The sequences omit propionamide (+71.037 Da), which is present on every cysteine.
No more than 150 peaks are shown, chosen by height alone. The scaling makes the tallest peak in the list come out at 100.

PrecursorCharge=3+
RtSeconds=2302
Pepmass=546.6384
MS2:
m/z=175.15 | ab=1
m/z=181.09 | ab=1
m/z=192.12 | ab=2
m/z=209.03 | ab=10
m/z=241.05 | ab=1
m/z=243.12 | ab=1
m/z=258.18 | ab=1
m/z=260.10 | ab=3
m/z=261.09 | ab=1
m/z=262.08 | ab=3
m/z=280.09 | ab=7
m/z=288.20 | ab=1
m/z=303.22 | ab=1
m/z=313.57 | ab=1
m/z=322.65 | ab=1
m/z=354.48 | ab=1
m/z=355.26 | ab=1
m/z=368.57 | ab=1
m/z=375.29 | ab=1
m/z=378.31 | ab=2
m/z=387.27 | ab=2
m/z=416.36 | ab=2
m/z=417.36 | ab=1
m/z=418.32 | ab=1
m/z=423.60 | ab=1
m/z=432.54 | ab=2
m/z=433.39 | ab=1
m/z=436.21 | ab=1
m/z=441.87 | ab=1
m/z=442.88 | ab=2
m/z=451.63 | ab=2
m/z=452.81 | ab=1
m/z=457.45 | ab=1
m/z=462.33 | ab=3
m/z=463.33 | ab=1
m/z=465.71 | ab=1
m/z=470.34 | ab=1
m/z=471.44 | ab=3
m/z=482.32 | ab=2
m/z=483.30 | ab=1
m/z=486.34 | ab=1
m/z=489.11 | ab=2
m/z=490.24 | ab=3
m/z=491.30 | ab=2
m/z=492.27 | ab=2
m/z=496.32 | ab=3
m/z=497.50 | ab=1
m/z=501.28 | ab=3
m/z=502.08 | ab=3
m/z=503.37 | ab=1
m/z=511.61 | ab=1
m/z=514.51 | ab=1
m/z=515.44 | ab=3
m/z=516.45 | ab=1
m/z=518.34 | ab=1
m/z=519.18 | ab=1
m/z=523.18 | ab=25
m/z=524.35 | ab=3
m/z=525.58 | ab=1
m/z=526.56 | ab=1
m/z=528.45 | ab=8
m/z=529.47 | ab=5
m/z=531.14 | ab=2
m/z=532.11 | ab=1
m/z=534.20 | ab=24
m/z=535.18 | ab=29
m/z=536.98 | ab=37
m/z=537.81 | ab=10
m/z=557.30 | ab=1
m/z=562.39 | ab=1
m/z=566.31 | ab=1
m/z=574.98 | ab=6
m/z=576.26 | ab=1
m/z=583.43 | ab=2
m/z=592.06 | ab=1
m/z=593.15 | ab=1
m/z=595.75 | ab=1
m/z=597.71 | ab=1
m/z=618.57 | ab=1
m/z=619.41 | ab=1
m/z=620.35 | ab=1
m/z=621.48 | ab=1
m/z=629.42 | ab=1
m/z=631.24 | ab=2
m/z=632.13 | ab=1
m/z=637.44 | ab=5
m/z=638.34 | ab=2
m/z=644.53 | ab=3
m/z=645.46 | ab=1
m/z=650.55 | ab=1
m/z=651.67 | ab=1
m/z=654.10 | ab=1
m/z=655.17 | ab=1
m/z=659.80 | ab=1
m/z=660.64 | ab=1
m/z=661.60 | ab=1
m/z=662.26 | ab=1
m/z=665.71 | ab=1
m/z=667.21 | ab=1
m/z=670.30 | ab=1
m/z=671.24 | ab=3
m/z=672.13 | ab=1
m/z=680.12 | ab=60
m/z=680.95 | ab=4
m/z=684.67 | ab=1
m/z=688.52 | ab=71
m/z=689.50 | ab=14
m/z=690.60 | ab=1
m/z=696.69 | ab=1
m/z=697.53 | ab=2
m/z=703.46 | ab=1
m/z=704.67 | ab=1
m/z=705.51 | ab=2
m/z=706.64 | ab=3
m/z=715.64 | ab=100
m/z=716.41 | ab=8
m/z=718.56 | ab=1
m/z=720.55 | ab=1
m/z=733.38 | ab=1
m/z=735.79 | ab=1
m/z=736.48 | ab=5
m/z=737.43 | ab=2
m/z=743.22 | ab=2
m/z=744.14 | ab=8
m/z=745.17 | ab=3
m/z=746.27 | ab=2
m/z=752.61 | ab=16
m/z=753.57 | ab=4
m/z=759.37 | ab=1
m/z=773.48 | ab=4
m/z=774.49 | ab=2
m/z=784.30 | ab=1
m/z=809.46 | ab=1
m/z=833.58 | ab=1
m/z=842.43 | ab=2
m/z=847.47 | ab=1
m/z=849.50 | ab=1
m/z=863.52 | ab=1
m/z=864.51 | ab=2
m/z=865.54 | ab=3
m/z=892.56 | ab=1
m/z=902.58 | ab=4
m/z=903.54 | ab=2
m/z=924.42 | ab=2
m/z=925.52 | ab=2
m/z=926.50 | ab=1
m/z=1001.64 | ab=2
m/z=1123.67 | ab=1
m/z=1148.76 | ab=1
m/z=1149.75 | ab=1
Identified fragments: 416.36 y3 +IKR; 515.44 y4 +V; 644.53 y5 +E; 773.48 y6 +E; 902.58 y7 +E; 501.28 y8(2+) +V; 574.98 y9(2+) +F; 680.12 y11(2+) +PI; 715.64 y12(2+) +A; 523.18 y13(3+) +H; 280.09 b3 +AHA; 490.24 b5 +PI; 637.44 b6 +F; 736.48 b7 +V; 865.54 b8 +E; 462.33 a5; 209.03 b2 or y3(2+); 516.45 y4 13C; 638.34 b6 13C; 645.46 y5 13C; 737.43 b7 13C; 774.49 y6 13C; 903.54 y7 13C
ID: AHAPIFVEEEVIKR
Conf.: 99%
Mods: none | Formula: C75H120N20O21 | Calculated mass: 1636.8937 Da | Error: -0.2 ppm | Observed mass: 1636.893 Da | Stretches of unproven order: P4-I5, I12-R14

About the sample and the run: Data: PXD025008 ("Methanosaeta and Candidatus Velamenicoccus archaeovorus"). Sample conditions: run type: fraction series; organism: Methanosaeta and Candidatus Velamenicoccus archaeovorus (enrichment culture); material: cells; medium: methanogenic medium with limonene as carbon source; fraction: gel slice 10. enzyme=trypsin. Instrument = LTQ Orbitrap Velos; fragmentation = CID. Fragment tolerance: 0.5 m/z.